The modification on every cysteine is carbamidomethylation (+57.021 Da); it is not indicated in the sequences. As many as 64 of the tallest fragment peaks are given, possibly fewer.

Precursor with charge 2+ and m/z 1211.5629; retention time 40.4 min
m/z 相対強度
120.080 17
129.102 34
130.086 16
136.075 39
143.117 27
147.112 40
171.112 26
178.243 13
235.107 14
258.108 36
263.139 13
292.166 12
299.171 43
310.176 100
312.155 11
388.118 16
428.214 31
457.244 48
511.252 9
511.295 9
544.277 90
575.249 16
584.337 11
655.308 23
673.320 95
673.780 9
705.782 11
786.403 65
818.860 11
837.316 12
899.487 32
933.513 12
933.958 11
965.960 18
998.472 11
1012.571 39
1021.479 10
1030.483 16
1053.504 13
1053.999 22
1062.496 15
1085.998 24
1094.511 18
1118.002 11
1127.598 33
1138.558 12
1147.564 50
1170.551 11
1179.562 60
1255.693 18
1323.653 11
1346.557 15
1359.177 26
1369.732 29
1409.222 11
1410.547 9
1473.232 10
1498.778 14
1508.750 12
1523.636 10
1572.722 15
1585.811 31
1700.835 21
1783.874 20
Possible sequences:
1. AVQEM(+15.99)M(+15.99)DSENKDLLIESFYK - near certain
Precursor error: +1.3 ppm
Intensity explained: 75%
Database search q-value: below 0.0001
Measured neutral mass: 2421.111 Da
Residues the ladder does not order: A1-V2
Peaks accounted for: Imm-F = 120.080 | y1-H2O = 129.102 | y1-NH3 = 130.086 | Imm-Y = 136.075 | a2 = 143.117 | y1 = 147.112 | b2 = 171.112 | SF internal = 235.107 | QE internal = 258.108 | y2-H2O = 292.166 | b3 = 299.171 | y2 = 310.176 | b4 = 428.214 | y3 = 457.244 | b5-CH4SO = 511.252 | y4 = 544.277 | b5 = 575.249 | y5-H2O = 655.308 | y5 = 673.320 | b12 2+ = 705.782 | y6 = 786.403 | b14 2+ = 818.860 | b7 = 837.316 | y7 = 899.487 | y8 = 1012.571 | y18-NH3 2+ = 1118.002 | y9 = 1127.598 | precursor-CH4SO 2+ = 1179.562 | y10 = 1255.693 | b12-CH4SO = 1346.557 | y11 = 1369.732 | b12 = 1410.547 | y12 = 1498.778 | b13 = 1523.636 | b14-CH4SO = 1572.722 | y13 = 1585.811 | y14 = 1700.835 | y15-CH4SO = 1783.874

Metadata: The sample under study is from Prevotella intermedia ATCC 25611 = DSM 20706. Recorded for this sample: strain: ATCC 25611; medium: brain-heart infusion and tryptic soy broth with hemin, vitamin K and cysteine; time: 24 h growth. The digestion used trypsin. Note that the instrument was Orbitrap Fusion Lumos.